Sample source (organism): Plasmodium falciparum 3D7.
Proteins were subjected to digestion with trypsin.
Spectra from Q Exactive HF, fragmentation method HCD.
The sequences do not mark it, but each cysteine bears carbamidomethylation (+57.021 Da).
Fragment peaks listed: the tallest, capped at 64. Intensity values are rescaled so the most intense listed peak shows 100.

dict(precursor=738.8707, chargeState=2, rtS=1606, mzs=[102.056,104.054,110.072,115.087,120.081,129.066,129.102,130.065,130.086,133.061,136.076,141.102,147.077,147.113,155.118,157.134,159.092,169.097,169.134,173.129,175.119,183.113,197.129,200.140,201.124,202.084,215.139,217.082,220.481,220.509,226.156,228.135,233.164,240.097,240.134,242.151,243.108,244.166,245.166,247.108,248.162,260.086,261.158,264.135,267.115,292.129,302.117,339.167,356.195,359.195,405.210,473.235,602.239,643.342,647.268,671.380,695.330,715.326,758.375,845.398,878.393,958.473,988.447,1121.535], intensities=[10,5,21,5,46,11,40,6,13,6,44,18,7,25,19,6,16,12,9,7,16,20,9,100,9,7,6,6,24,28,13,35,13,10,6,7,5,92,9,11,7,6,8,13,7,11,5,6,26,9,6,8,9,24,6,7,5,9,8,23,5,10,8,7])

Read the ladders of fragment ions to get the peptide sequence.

The neutral mass of the precursor (m/z 738.8707, 2+) is 1475.727 Da.

y ladder, read from the C-terminal end, beginning with water plus a proton (19.018):
y1 147.113: +128.095 = K
y2 244.166: +97.053 = P
y3 359.195: +115.029 = D
y4 473.235: +114.040 = N
y6 643.342: +170.107 = a gap that fits A + V, or G + L/I (order open)
y7 758.375: +115.033 = D
y8 845.398: +87.023 = S
y9 958.473: +113.075 = L/I
y10 1121.535: +163.062 = Y
From the last y ion up to MH+: 355.20 = a gap, not read here

Here is the b series, read from the N-terminus and starting from a proton (1.007):
b2 228.135: +227.128 = a gap that fits A + R, or L/I + N, or Q + V (order open)
b3 356.195: +128.060 = Q

The steps fix [gap 227.128]QYLSD[gap 170.107]NDPK, where a mass stands for residues that they leave open. Read L as L or I.

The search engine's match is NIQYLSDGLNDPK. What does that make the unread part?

Gap 227.128 -> NI (227.127)
Gap 170.107 -> GL (170.106)
Its calculated mass is 1475.726 Da, and the precursor gives 1475.727.

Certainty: 99%
Annotation:
147.113  y1
244.166  y2
359.195  y3
473.235  y4
643.342  y6
758.375  y7
845.398  y8
958.473  y9
1121.535  y10
228.135  b2
356.195  b3
129.102  y1-H2O
130.086  y1-NH3
226.156  y2-H2O
339.167  b3-NH3
200.140  a2
173.129  LS-CO internal
183.113  LS-H2O internal
201.124  LS internal
242.151  IQ internal
260.086  SDG internal
264.135  QY-CO internal
292.129  QY internal
136.076  Imm-Y